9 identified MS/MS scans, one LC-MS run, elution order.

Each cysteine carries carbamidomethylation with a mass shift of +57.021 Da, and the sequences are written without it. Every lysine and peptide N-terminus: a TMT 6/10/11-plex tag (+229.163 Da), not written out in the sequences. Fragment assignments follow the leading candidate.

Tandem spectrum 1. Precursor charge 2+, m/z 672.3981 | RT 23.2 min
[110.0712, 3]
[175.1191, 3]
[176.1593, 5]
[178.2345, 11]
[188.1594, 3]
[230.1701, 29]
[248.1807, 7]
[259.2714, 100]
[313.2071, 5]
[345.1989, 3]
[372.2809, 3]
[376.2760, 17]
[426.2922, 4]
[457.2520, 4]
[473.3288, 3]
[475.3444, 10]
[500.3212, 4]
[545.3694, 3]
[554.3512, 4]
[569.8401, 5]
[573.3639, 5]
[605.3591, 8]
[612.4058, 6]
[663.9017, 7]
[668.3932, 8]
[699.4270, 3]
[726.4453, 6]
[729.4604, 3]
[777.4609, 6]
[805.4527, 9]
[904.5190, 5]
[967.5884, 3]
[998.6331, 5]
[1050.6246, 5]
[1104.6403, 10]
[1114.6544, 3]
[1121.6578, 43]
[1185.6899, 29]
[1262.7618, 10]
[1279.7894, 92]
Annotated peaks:
y_1+ +K: 376.2760
y_2+ +V: 475.3444
y_3+ +H: 612.4058
y_4+ +N: 726.4453
y_6+ +LQ: 967.5884
b_2-CH4SO+: 426.2922
b_3-CH4SO+: 554.3512
b_4-CH4SO+: 668.3932
b_5-CH4SO+: 805.4527
b_6-CH4SO+: 904.5190
immonium H: 110.0712
whole tag: 230.1701
Leading candidate: M(ox)LQNHVK, 0.90
Bonds covered: 5 of 6
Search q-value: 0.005
Species: Bacillus subtilis
Measured neutral mass: 1342.782 Da

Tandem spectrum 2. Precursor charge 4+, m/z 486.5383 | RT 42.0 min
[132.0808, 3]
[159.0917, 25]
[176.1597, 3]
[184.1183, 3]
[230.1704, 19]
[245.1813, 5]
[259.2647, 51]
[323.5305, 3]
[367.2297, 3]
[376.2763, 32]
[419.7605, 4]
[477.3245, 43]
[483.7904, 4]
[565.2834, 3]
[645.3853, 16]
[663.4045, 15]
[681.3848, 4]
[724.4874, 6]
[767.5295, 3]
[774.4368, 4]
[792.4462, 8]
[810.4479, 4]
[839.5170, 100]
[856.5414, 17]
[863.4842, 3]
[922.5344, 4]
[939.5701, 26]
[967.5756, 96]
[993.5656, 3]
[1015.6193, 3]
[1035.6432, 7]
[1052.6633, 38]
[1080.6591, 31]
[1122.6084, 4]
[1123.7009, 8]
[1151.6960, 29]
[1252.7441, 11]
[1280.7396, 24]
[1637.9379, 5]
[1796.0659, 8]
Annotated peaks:
y_1+ +K: 376.2763
y_2+ +T: 477.3245
y_3+ +W: 663.4045
y_4+ +E: 792.4462
y_5+ +A: 863.4842
b_1+ +H: 367.2297
b_1++: 184.1183
b_2+ +K: 724.4874
b_3+ +D: 839.5170
b_4+ +Q: 967.5756
b_5+ +I: 1080.6591
b_6+ +A: 1151.6960
b_7+ +E: 1280.7396
y_4-H2O+: 774.4368
a_5+: 1052.6633
a_6+: 1123.7009
a_7+: 1252.7441
immonium W: 159.0917
whole tag: 230.1704
Leading candidate: HKDQIAEWTK, 0.99
Bonds covered: 9 of 9
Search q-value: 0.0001
Species: Bacillus subtilis
Measured neutral mass: 1942.124 Da

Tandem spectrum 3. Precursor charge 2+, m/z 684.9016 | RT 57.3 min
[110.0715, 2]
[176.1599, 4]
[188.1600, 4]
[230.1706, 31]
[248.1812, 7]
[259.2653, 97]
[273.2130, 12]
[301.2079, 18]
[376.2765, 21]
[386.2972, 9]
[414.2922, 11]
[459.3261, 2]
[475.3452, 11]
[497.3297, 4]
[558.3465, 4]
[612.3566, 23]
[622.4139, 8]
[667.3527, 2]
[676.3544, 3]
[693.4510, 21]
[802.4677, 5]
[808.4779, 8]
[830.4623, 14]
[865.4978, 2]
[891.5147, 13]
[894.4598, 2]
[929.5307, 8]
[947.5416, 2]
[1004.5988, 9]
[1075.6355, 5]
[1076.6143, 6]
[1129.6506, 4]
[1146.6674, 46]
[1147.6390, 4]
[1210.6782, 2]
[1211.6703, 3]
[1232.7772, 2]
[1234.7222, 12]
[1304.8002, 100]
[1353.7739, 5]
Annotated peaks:
y_1+ +K: 376.2765
y_2+ +V: 475.3452
y_3+ +F: 622.4139
y_4+ +A: 693.4510
y_5+ +D: 808.4779
b_1+ +A: 301.2079
b_2+ +L: 414.2922
b_4+ +M(ox)D: 676.3544
b_6+ +AF: 894.4598
y_6-CH4SO+: 891.5147
y_7-CH4SO+: 1004.5988
b_3-CH4SO+: 497.3297
b_4-CH4SO+: 612.3566
b_6-CH4SO+: 830.4623
b_7-CH4SO+: 929.5307
a_1+: 273.2130
a_2+: 386.2972
whole tag: 230.1706
Leading candidate: ALM(ox)DAFVK, 0.99
Bonds covered: 7 of 7
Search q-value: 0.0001
Species: Bacillus subtilis
Measured neutral mass: 1367.789 Da

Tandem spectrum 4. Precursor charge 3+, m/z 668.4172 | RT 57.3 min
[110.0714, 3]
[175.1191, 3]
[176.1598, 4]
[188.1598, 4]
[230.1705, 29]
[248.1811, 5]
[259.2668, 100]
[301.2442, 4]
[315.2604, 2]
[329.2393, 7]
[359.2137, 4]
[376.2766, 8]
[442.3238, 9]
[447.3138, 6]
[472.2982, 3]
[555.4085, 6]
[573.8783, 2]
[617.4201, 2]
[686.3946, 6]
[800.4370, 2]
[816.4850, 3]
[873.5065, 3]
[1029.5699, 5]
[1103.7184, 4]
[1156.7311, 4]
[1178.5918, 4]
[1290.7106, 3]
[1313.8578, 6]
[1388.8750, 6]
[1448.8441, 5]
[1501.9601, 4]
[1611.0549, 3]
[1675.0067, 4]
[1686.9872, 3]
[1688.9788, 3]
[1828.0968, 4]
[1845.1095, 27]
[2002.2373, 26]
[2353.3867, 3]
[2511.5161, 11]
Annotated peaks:
y_1+ +K: 376.2766
y_5+: 1103.7184
y_8+ +SEE: 1448.8441
y_10+ +LI: 1675.0067
b_1+ +V: 329.2393
b_2+ +L: 442.3238
b_3+ +I: 555.4085
b_7+: 1029.5699
a_1+: 301.2442
whole tag: 230.1705
Leading candidate: VLISEEEIQKK, 0.90
Bonds covered: 6 of 10
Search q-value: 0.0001
Species: Bacillus subtilis
Measured neutral mass: 2002.230 Da
Likely co-fragmented peptide: ELVDNTPKPLKEGIAK, charge 4, m/z 667.92; its peaks: y_2+ 447.3138, b_2+ 472.2982, y_4+ 617.4201, b_4+ 686.3946, b_5+ 800.4370, y_8+ 1313.8578

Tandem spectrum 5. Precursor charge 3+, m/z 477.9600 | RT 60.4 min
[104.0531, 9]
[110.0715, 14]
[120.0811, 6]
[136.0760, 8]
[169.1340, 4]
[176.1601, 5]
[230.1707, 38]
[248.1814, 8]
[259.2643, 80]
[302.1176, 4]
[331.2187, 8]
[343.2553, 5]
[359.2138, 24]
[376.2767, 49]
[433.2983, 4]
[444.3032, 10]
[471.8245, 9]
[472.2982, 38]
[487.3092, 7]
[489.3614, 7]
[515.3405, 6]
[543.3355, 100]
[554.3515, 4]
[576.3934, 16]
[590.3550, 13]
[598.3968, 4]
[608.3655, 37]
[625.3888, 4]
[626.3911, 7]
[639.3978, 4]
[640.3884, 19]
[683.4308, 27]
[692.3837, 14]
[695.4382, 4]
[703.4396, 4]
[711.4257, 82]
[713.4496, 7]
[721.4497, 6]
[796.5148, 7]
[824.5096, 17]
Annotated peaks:
y_1+ +K: 376.2767
y_3+ +MT: 608.3655
y_4+ +L: 721.4497
b_1+ +E: 359.2138
b_2+ +I: 472.2982
b_3+ +A: 543.3355
b_4+ +P: 640.3884
b_5+ +A: 711.4257
b_6+ +L: 824.5096
y_3-H2O+: 590.3550
y_4-H2O+: 703.4396
a_1+: 331.2187
a_2+: 444.3032
a_3+: 515.3405
a_5+: 683.4308
a_6+: 796.5148
immonium M: 104.0531
whole tag: 230.1707
Leading candidate: EIAPALMTK, 0.99
Bonds covered: 7 of 8
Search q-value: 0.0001
Species: Bacillus subtilis
Measured neutral mass: 1430.858 Da

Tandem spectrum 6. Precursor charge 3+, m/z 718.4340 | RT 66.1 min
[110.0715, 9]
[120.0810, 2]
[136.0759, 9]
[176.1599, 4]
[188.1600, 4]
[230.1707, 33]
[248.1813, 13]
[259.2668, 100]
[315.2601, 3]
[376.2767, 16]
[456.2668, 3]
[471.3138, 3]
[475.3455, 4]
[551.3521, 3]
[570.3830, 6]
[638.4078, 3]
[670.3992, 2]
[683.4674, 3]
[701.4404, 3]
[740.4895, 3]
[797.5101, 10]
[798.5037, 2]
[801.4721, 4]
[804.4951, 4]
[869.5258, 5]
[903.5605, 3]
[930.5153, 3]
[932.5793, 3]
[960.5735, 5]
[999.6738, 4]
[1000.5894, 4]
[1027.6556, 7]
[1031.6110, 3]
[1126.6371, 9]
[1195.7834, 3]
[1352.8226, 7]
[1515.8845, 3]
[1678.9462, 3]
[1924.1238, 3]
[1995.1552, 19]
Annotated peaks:
y_1+ +K: 376.2767
y_7+: 1000.5894
b_3+ +AHI: 551.3521
b_6+ +PGV: 804.4951
b_7+ +V: 903.5605
immonium H: 110.0715
whole tag: 230.1707
Leading candidate: AHIPGVVHIPLGEVEK, 0.85 / another sequence or form, 0.15
Bonds covered: 5 of 15
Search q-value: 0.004
Species: Bacillus subtilis
Measured neutral mass: 2152.280 Da

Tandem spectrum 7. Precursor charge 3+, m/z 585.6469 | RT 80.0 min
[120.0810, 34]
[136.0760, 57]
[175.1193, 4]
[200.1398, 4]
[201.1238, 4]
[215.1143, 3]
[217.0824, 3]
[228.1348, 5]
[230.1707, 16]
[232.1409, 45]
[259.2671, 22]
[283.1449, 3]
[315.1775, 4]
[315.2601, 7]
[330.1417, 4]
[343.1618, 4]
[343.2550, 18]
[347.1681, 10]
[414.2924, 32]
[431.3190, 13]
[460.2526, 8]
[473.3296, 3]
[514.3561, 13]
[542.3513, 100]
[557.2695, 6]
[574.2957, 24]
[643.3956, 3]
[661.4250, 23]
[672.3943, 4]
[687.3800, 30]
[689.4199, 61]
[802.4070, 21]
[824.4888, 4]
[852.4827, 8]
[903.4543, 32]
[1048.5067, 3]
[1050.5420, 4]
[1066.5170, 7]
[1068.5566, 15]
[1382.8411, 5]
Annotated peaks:
y_1+ +R: 175.1193
y_2+ +G: 232.1409
y_3+ +D: 347.1681
y_4+ +I: 460.2526
y_5+ +N: 574.2957
y_6+ +L: 687.3800
y_7+ +D: 802.4070
y_8+ +T: 903.4543
y_9+ +Y: 1066.5170
b_1+ +I: 343.2550
b_2+ +A: 414.2924
b_3+ +Q: 542.3513
b_4+ +F: 689.4199
b_5+ +Y: 852.4827
b_7+ +TD: 1068.5566
y_2-NH3+: 215.1143
y_3-NH3+: 330.1417
y_5-NH3+: 557.2695
y_9-H2O+: 1048.5067
b_4-NH3+: 672.3943
b_7-H2O+: 1050.5420
a_1+: 315.2601
a_3+: 514.3561
a_4+: 661.4250
a_5+: 824.4888
int(LN-CO): 200.1398
int(TD): 217.0824
int(LN): 228.1348
int(DLN): 343.1618
immonium F: 120.0810
immonium Y: 136.0760
whole tag: 230.1707
Leading candidate: IAQFYTDLNIDGR, 0.99
Bonds covered: 12 of 12
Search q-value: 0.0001
Species: Bacillus subtilis
Measured neutral mass: 1753.919 Da

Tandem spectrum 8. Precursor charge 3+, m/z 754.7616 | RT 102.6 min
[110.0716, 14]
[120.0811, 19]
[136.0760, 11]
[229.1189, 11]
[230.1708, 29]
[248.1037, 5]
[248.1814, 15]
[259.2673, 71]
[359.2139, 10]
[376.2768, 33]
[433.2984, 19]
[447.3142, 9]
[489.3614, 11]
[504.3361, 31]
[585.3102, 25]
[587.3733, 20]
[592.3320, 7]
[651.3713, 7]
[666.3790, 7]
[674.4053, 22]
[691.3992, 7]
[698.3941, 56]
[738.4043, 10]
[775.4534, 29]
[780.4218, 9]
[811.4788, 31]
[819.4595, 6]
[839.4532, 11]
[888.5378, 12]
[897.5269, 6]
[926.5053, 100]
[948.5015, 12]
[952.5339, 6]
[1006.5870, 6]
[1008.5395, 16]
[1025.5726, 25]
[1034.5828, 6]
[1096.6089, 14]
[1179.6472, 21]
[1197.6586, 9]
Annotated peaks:
y_1+ +K: 376.2768
y_2+ +A: 447.3142
y_3+ +G: 504.3361
y_4+ +M(ox): 651.3713
y_5+ +S: 738.4043
y_6+ +T: 839.4532
y_7+ +L: 952.5339
b_1+ +E: 359.2139
b_3+ +PE: 585.3102
b_4+ +I: 698.3941
b_5+ +I: 811.4788
b_6+ +D: 926.5053
b_7+ +V: 1025.5726
b_8+ +A: 1096.6089
b_9+ +T: 1197.6586
y_4-CH4SO+: 587.3733
y_5-CH4SO+: 674.4053
y_6-CH4SO+: 775.4534
y_7-CH4SO+: 888.5378
b_9-H2O+: 1179.6472
int(ID): 229.1189
whole tag: 230.1708
Leading candidate: EPEIIDVATLLTSM(ox)GAK, 0.99
Bonds covered: 15 of 16
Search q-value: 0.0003
Species: Bacillus subtilis
Measured neutral mass: 2261.263 Da

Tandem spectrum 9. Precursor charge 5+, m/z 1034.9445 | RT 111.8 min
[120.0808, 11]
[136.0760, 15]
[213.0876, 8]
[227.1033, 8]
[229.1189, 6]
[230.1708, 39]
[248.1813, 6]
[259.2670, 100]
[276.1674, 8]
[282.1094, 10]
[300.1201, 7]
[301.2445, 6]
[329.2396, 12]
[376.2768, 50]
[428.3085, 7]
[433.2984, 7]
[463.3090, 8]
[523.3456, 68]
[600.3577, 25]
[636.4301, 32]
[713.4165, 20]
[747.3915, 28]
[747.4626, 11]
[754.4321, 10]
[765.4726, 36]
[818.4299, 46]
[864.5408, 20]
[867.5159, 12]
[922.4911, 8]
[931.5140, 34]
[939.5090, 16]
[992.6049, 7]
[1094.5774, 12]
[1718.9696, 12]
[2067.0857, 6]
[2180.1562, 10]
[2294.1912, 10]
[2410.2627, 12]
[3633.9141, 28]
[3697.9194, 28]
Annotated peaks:
y_1+ +K: 376.2768
y_2+ +F: 523.3456
y_3+ +L: 636.4301
y_4+ +E: 765.4726
y_5+ +V: 864.5408
b_1+ +V: 329.2396
b_2+ +V: 428.3085
b_4+ +GD: 600.3577
b_5+ +M(ox): 747.3915
b_6+ +A: 818.4299
b_7+ +L: 931.5140
b_8+ +Y: 1094.5774
y_4-H2O+: 747.4626
b_6-CH4SO+: 754.4321
b_7-CH4SO+: 867.5159
b_27-CH4SO+: 3697.9194
a_1+: 301.2445
int(PD): 213.0876
int(LD): 229.1189
int(PDS-H2O): 282.1094
int(PDS): 300.1201
immonium F: 120.0808
immonium Y: 136.0760
whole tag: 230.1708
Leading candidate: VVGDM(ox)ALYM(ox)VQNNLTEKDVYEKGESLDFPDSVVELFK, 0.90
Bonds covered: 12 of 36
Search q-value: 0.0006
Species: Bacillus subtilis
Measured neutral mass: 5169.686 Da

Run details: Taxonomy: Bacillus subtilis PY79. Conditions of this sample: strain: PY79; material: mature spores; extract: high pH reversed-phase peptide fraction; fraction: 5. Proteolytic enzyme: trypsin. Data acquired on Orbitrap Fusion.